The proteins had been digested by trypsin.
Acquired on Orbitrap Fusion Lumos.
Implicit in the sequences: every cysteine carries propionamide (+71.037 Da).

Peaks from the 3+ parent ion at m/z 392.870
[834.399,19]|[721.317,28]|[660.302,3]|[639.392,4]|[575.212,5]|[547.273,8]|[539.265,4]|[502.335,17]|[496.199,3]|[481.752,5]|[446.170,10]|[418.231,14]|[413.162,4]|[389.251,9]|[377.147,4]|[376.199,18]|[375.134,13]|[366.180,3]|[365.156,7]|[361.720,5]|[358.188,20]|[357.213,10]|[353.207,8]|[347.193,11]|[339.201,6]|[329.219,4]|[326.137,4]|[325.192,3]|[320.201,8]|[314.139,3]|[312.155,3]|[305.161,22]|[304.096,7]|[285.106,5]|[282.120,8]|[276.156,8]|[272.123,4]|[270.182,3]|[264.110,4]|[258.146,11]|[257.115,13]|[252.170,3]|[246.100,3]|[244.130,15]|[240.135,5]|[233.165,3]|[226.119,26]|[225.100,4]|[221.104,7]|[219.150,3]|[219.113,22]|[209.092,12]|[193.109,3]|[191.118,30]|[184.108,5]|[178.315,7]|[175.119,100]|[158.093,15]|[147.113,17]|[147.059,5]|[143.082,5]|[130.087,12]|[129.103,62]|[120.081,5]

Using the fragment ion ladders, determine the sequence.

The precursor at m/z 392.870, charge 3+, has a neutral mass of 1175.588 Da.

Take water plus a proton (19.018) as the start and read the y series from the C-terminus:
y1 147.113: +128.095 = K
y2 276.156: +129.043 = E
y3 347.193: +71.037 = A
y4 418.231: +71.038 = A
y5 547.273: +129.042 = E
y6 721.317: +174.044 = C(+71.04)
y7 834.399: +113.082 = L/I
From: last y ion; to: whole peptide (MH+); difference: 342.20 = tentatively R + W, order unknown

These singly charged ions give only part of the sequence: (342.20 Da)LCEAAEK. Each L may be isoleucine.

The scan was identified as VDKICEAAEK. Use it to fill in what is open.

Gap 342.20 -> VDK (342.190)
Total: 1175.586 Da calculated, 1175.588 Da from the precursor.

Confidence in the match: 0.99
Explained peaks:
- 129.103: y1-H2O
- 130.087: y1-NH3
- 147.113: y1
- 258.146: y2-H2O
- 276.156: y2
- 347.193: y3
- 418.231: y4
- 481.752: y8^2
- 539.265: y9^2
- 547.273: y5
- 721.317: y6
- 834.399: y7